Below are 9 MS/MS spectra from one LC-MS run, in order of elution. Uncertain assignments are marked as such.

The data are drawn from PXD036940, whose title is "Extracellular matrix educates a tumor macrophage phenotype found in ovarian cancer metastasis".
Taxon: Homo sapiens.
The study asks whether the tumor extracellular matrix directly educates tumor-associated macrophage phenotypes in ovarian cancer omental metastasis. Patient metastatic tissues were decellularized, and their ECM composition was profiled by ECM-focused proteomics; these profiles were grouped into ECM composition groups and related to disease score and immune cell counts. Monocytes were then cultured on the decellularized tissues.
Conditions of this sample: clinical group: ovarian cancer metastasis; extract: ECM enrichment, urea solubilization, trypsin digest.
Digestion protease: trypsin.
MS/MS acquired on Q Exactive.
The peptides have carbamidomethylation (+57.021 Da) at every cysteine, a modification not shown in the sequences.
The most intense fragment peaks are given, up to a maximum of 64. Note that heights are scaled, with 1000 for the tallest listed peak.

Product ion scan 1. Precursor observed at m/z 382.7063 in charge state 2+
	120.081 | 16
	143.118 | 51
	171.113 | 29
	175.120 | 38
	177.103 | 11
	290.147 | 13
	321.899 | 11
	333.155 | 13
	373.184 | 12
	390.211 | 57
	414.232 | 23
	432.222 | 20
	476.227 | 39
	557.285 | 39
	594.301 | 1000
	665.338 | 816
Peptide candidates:
  VAGFQSR: 98%
Formula: C33H53N11O10 | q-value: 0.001
Assignments: 175.120 (y1), 390.211 (y3), 594.301 (y5), 665.338 (y6), 171.113 (b2), 373.184 (y3-NH3), 143.118 (a2), 333.155 (internal GFQ), 120.081 (immonium F)

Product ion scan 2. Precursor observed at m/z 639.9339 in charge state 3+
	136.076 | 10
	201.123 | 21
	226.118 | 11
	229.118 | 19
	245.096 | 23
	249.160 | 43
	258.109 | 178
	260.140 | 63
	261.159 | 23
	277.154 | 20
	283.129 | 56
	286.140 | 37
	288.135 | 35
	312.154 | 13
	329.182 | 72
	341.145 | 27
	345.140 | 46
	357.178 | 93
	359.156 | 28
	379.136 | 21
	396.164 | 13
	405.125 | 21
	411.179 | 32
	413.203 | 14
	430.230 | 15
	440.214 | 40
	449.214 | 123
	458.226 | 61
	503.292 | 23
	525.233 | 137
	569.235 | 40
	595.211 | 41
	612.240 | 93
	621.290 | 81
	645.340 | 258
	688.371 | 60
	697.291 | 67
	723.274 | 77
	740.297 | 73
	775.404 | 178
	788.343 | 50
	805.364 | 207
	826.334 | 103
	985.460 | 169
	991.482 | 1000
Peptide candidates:
  (carb)-HSQTDQEPM(ox)CPVGMNK: 50%
  (carb)-HSQTDQEP(ox)MCPVGMNK: 40%
Positional isomers that this scan does not fully resolve.
Assignments for the leading candidate: 261.159 (y2), 449.214 (y4), 645.340 (y6), 805.364 (y7), 525.233 (y9^2+), 396.164 (b3), 612.240 (b5), 740.297 (b6), 788.343 (y7-NH3), 985.460 (y9-CH4SO), 379.136 (b3-NH3), 595.211 (b5-NH3), 723.274 (b6-NH3), 345.140 (internal QTD), 405.125 (internal PM(ox)C)

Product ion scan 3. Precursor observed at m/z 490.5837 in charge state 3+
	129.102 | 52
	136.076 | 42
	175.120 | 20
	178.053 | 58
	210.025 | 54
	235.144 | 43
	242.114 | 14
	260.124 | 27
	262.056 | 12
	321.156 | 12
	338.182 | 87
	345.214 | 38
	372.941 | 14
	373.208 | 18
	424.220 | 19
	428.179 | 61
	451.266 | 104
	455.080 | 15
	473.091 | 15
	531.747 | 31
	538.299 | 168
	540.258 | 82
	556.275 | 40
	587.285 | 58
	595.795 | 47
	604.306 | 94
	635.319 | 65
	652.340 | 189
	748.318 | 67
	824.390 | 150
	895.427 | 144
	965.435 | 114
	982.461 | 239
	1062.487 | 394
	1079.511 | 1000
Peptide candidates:
  VYKPSAGN(deam)NSLYR: 95%
Formula: C65H100N18O21 | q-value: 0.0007
Assignments: 175.120 (y1), 338.182 (y2), 451.266 (y3), 538.299 (y4), 652.340 (y5), 824.390 (y7), 895.427 (y8), 982.461 (y9), 1079.511 (y10), 540.258 (y10^2+), 604.306 (y11^2+), 321.156 (y2-NH3), 635.319 (y5-NH3), 965.435 (y9-NH3), 1062.487 (y10-NH3), 531.747 (y10-NH3^2+), 595.795 (y11-NH3^2+), 235.144 (a2), 428.179 (internal PSAGN(deam)), 136.076 (immonium Y)

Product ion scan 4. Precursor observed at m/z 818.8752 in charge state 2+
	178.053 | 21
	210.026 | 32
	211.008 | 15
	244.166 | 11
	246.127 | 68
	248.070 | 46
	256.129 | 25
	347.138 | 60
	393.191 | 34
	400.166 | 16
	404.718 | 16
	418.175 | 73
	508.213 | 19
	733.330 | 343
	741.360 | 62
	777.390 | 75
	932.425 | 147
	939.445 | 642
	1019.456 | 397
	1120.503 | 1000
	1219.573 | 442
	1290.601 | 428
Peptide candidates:
  SCVAVTSAQPQN(deam)MSR: 90%
  SCVAVTSAQPQ(deam)NMSR: 10%
Positional isomers that this scan does not fully resolve.
Formula: C64H109N21O25S2 | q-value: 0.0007
Assignments for the leading candidate: 393.191 (y3), 508.213 (y4), 733.330 (y6), 932.425 (y8), 1019.456 (y9), 1120.503 (y10), 1219.573 (y11), 1290.601 (y12), 248.070 (b2), 347.138 (b3), 418.175 (b4), 400.166 (b4-H2O)

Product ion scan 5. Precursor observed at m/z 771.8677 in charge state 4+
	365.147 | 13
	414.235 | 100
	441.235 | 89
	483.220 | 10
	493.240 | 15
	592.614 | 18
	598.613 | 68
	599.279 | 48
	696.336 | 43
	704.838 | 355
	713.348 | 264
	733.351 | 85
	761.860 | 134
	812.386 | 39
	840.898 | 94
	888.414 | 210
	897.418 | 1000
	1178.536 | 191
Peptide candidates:
  GDTGPP(ox)GPQGLQGLP(ox)GTGGPP(ox)GENGKP(ox)GEP(ox)GPK: 30%
  something else: 70%
Assignments: 414.235 (y4), 713.348 (y7), 704.838 (y14^2+), 733.351 (y15^2+), 761.860 (y16^2+), 812.386 (y17^2+), 840.898 (y18^2+), 897.418 (y19^2+), 598.613 (y19^3+), 1178.536 (b13), 696.336 (y14-NH3^2+), 888.414 (y19-H2O^2+), 483.220 (internal P(ox)GTGGP), 493.240 (internal PP(ox)GPQ), 599.279 (internal P(ox)GENGK)

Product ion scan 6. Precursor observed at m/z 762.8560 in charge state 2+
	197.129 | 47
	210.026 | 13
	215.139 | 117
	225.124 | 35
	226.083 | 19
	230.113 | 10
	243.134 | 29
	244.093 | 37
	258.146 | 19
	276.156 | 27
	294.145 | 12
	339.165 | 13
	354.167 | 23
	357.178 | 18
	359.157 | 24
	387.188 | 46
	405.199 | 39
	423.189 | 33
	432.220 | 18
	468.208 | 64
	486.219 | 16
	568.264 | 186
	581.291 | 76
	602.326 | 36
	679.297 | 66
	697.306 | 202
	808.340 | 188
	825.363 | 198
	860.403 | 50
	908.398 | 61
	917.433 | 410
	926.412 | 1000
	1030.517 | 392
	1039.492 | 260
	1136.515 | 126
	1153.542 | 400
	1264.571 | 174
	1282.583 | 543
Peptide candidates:
  EIENLTQQ(deam)YEEK: 98%
Formula: C65H101N15O27 | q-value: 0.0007
Assignments: 276.156 (y2), 405.199 (y3), 568.264 (y4), 697.306 (y5), 825.363 (y6), 926.412 (y7), 1039.492 (y8), 1153.542 (y9), 1282.583 (y10), 243.134 (b2), 486.219 (b4), 258.146 (y2-H2O), 387.188 (y3-H2O), 679.297 (y5-H2O), 808.340 (y6-NH3), 908.398 (y7-H2O), 1136.515 (y9-NH3), 1264.571 (y10-H2O), 225.124 (b2-H2O), 354.167 (b3-H2O), 468.208 (b4-H2O), 581.291 (b5-H2O), 215.139 (a2), 226.083 (internal EN-H2O), 230.113 (internal TQ), 244.093 (internal EN), 339.165 (internal IEN-H2O), 357.178 (internal IEN), 359.157 (internal TQQ(deam))

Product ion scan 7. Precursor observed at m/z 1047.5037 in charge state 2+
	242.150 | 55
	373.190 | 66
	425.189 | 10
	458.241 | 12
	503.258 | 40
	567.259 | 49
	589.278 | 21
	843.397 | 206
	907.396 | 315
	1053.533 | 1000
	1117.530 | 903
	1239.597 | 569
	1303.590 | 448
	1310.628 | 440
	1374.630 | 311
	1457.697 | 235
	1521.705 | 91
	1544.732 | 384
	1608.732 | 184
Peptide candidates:
  IQMLSFAGEPLPQN(deam)SSM(ox)AR: 65%
  IQMLSFAGEPLPQ(deam)NSSM(ox)AR: 30%
Positional isomers that this scan does not fully resolve.
Assignments for the leading candidate: 567.259 (y5), 907.396 (y8), 1117.530 (y10), 1303.590 (y12), 1374.630 (y13), 1521.705 (y14), 1608.732 (y15), 242.150 (b2), 373.190 (b3), 503.258 (y5-CH4SO), 843.397 (y8-CH4SO), 1053.533 (y10-CH4SO), 1239.597 (y12-CH4SO), 1310.628 (y13-CH4SO), 1457.697 (y14-CH4SO), 1544.732 (y15-CH4SO)

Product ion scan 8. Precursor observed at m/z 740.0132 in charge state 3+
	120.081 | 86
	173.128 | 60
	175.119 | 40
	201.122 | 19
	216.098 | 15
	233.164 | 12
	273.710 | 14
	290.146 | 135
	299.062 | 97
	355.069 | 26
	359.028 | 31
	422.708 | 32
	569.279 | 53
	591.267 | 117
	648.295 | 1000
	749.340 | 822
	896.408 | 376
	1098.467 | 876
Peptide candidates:
  SLGSGGSVSQLFSN(deam)FTGSVDDR: 90%
Formula: C93H144N26O37
Assignments: 175.119 (y1), 290.146 (y2), 591.267 (y5), 648.295 (y6), 749.340 (y7), 896.408 (y8), 1098.467 (y10), 201.122 (b2), 173.128 (a2), 216.098 (internal SQ), 120.081 (immonium F)

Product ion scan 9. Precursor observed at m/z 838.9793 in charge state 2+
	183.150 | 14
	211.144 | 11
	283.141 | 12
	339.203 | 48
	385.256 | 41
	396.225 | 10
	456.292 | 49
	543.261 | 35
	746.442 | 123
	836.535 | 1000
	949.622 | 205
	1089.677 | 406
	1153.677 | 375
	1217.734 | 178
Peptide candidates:
  (carb)-AAPLQGM(ox)LPGLLAPLR: 85%
  something else: 15%
Formula: C75H129N21O20S | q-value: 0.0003
Assignments: 385.256 (y3), 456.292 (y4), 836.535 (y8), 949.622 (y9), 1153.677 (y11), 746.442 (y14^2+), 283.141 (b3), 396.225 (b4), 1089.677 (y11-CH4SO), 1217.734 (y12-CH4SO), 183.150 (internal PL-CO), 211.144 (internal PL), 339.203 (internal PLQ), 543.261 (internal PLQGM(ox))